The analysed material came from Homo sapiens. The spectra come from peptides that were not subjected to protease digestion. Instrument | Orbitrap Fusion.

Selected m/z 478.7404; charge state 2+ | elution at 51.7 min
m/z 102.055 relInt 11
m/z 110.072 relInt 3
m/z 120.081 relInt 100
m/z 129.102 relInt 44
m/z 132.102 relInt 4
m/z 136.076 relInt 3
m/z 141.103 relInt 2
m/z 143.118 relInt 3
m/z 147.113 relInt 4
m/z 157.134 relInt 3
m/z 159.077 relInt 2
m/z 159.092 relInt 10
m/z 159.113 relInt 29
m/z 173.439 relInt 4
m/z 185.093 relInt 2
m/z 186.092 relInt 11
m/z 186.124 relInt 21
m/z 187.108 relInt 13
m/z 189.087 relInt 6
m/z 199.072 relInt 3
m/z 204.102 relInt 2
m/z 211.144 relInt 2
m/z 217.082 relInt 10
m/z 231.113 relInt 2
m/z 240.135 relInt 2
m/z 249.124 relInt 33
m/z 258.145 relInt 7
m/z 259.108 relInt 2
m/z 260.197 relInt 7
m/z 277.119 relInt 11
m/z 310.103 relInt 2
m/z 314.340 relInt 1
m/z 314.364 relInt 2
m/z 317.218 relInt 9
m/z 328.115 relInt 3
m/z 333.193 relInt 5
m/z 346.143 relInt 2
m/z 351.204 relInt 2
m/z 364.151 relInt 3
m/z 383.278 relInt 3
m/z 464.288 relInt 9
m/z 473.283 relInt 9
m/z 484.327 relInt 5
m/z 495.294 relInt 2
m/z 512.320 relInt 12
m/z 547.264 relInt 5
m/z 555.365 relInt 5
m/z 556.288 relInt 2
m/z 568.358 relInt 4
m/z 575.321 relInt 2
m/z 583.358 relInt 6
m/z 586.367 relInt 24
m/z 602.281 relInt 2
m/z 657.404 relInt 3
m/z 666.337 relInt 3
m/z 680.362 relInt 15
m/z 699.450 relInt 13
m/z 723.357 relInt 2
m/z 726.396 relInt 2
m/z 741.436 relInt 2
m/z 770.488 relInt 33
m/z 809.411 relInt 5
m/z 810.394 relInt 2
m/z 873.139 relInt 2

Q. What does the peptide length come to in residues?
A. The peptide is 8 residues long.

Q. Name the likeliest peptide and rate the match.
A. FESEFGKI, 98%

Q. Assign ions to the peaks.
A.
imm(F) 120.081
a2+ 249.124
y6+ 680.362
b2+ 277.119
imm(E) 102.055
y4+ 464.288
y3+ 317.218
y2+ 260.197
int FGK 333.193
y7+ 809.411
y1+ 132.102
b3+ 364.151
b2-H2O+ 259.108
b3-H2O+ 346.143
y5-H2O+ 575.321

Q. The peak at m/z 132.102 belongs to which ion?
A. The peak at m/z 132.102 belongs to y1+, i.e. the last residue (I), charge 1+.

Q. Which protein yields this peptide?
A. Integrin beta-5 (ITGB5, P18084), residues 536 to 543.

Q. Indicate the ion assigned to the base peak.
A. The identity of the m/z 120.081 peak is imm(F): the immonium ion of phenylalanine.